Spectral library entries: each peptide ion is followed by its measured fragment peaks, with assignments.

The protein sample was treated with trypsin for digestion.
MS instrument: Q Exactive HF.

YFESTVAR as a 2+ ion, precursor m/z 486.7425
101.0711	8	?
102.0551	21	immonium E
120.0807	39	immonium F
129.0657	6	?
129.1020	30	?
130.0860	16	?
136.0754	100	immonium Y
141.1020	7	?
147.1125	20	?
157.1333	26	?
158.0920	7	y(1)-NH3
159.1124	20	?
169.0604	8	?
169.1334	10	?
171.1124	11	VA internal
173.0916	7	?
173.1281	8	TV-CO internal
175.1186	48	y(1)
185.1281	8	?
186.0872	6	?
187.1075	23	?
187.1438	7	?
197.1279	12	?
199.1068	11	?
199.1800	10	?
201.0864	18	?
201.1228	15	TV internal
214.2505	7	?
215.1383	6	?
227.1020	27	?
227.1746	13	?
229.1178	7	?
241.0810	7	?
242.1856	6	?
243.1085	6	?
246.1553	7	y(2)
249.1223	7	?
258.1443	7	?
259.0917	11	?
260.1487	7	?
260.1964	29	?
261.1554	6	?
264.0793	8	?
283.1432	65	a(2)
311.1372	10	b(2)
330.1289	11	?
340.1863	6	?
345.2234	6	y(3)
356.1440	22	?
437.2541	17	?
446.2712	8	y(4)
477.2602	19	?
517.2317	6	?
530.3293	9	?
533.3031	40	y(5)
602.2751	13	?
644.3333	9	y(6)-H2O
662.3448	73	y(6)
675.3998	11	?
730.3598	6	?
776.4499	10	?
786.4380	7	?
788.3769	19	?
809.4130	26	y(7)
Reliability: secure, 99%